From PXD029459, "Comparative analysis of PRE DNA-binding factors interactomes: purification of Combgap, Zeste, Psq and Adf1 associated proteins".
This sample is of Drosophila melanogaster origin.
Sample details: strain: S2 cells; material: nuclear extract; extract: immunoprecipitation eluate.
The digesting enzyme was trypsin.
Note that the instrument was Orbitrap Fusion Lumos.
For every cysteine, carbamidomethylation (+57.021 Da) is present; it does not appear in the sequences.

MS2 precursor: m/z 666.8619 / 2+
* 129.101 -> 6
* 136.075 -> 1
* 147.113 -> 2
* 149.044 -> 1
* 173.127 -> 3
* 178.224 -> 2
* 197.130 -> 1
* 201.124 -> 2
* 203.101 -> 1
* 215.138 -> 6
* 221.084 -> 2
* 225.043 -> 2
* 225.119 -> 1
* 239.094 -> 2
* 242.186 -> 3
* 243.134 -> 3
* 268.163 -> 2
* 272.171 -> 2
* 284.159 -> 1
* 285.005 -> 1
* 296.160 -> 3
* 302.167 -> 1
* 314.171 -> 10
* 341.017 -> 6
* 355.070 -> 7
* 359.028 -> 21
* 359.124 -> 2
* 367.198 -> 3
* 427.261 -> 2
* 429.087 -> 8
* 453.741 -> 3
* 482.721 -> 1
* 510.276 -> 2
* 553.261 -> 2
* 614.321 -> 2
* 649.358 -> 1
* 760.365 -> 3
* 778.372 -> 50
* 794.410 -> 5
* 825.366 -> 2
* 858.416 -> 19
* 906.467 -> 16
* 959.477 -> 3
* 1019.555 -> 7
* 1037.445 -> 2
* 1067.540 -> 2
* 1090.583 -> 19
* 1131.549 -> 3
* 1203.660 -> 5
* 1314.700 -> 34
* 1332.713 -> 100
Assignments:
  147.113 y(1) +K
  367.198 y(3) +GY
  553.261 y(5) +GE
  778.372 y(7) +PQ
  906.467 y(8) +K
  453.741 y(8)++
  1019.555 y(9) +L
  510.276 y(9)++
  1090.583 y(10) +A
  1203.660 y(11) +L
  243.134 b(2) +EL
  314.171 b(3) +A
  427.261 b(4) +L
  129.101 y(1)-H2O
  760.365 y(7)-H2O
  296.160 b(3)-H2O
  215.138 a(2)
  1332.713 precursor
  136.075 imm Y
Rank 1: ELALKPQGEGYK
Match confidence: firm, 99%
Other possibilities: none
Modified residues: none
Elemental formula: C60H97N15O19
Precursor error: +0.5 ppm
Intensity explained: 62%
Cleavages seen: 8 of 11
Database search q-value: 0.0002
Source protein: Peptidyl-prolyl cis-trans isomerase (Dmel\CG2852, Q9W227)
Residues: 63-74
Species: Drosophila melanogaster
Stretches of unproven order: P6-Q7, G8-E9, G10-Y11